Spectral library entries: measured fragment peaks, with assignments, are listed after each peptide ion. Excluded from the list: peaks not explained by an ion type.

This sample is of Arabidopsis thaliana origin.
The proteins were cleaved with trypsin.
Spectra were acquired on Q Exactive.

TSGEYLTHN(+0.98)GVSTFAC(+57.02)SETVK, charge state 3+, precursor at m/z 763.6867
1) 120.082 58 (immonium F)
2) 129.103 37 (y1-H2O)
3) 130.087 18 (y1-NH3)
4) 136.076 40 (immonium Y)
5) 147.113 51 (y1)
6) 157.098 20 (internal-GV)
7) 161.093 83 (a2)
8) 171.077 25 (b2-H2O)
9) 187.072 19 (internal-GE)
10) 189.088 57 (b2)
11) 217.082 9 (internal-SE)
12) 228.098 26 (b3-H2O)
13) 274.105 10 (internal-SGE)
14) 347.230 16 (y3)
15) 563.305 27 (y5)
16) 723.342 57 (y6)
17) 794.375 100 (y7)
18) 941.443 54 (y8)
19) 1042.495 33 (y9)
20) 1061.456 29 (b10)
21) 1129.521 52 (y10)
22) 1160.528 20 (b11)
23) 1285.604 19 (y12)
24) 1400.635 10 (y13)
25) 1537.686 9 (y14)
Match probability: 0.98

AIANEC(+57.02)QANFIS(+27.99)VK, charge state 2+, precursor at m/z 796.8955
1) 120.082 27 (immonium F)
2) 129.103 46 (y1-H2O)
3) 130.087 23 (y1-NH3)
4) 133.044 10 (immonium C(cam))
5) 147.114 40 (y1)
6) 157.134 100 (a2)
7) 185.130 70 (b2)
8) 186.088 26 (internal-AN)
9) 216.099 14 (internal-NE-CO)
10) 244.094 16 (internal-NE)
11) 246.181 10 (y2)
12) 256.166 15 (b3)
13) 289.097 10 (internal-C(+57.02)Q)
14) 315.132 20 (internal-ANE)
15) 343.199 28 (y3-H2O)
16) 361.210 27 (y3)
17) 474.297 20 (y4)
18) 621.356 22 (y5)
19) 735.414 30 (y6)
20) 806.445 41 (y7)
21) 917.486 21 (y8-NH3)
22) 934.509 29 (y8)
23) 1094.535 52 (y9)
24) 1205.554 11 (y10-H2O)
25) 1223.579 21 (y10)
26) 1337.622 19 (y11)
27) 1391.615 10 (y12-NH3)
28) 1408.652 22 (y12)
Match probability: 0.90

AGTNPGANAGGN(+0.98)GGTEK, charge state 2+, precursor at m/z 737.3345
1) 129.103 28 (y1-H2O)
2) 130.086 12 (y1-NH3)
3) 147.114 31 (y1)
4) 212.104 25 (b3-H2O)
5) 230.113 14 (b3)
6) 326.148 26 (b4-H2O)
7) 340.166 16 (internal-NPGA)
8) 344.157 12 (b4)
9) 474.223 18 (y5-NH3)
10) 481.207 17 (b6-NH3)
11) 491.249 40 (y5)
12) 565.760 82 (y13^2)
13) 606.279 22 (y6)
14) 663.302 20 (y7)
15) 720.318 68 (y8)
16) 728.821 14 (prec-NH3^2)
17) 791.358 38 (y9)
18) 905.402 39 (y10)
19) 976.437 17 (y11)
20) 1033.458 36 (y12)
21) 1113.485 12 (y13-NH3)
22) 1130.515 100 (y13)
Match probability: 0.99

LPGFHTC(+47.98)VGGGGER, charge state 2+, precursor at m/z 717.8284
1) 175.120 12 (y1)
2) 304.163 2 (y2)
3) 361.184 5 (y3)
4) 418.206 9 (y4)
5) 439.210 3 (internal-PGFH)
6) 475.228 17 (y5)
7) 514.240 3 (y6-H2O)
8) 515.226 3 (y6-NH3)
9) 532.250 100 (y6)
10) 540.258 3 (internal-PGFHT)
11) 552.297 5 (b5)
12) 631.319 30 (y7)
13) 635.337 3 (b6-H2O)
14) 653.348 4 (b6)
Match probability: 0.90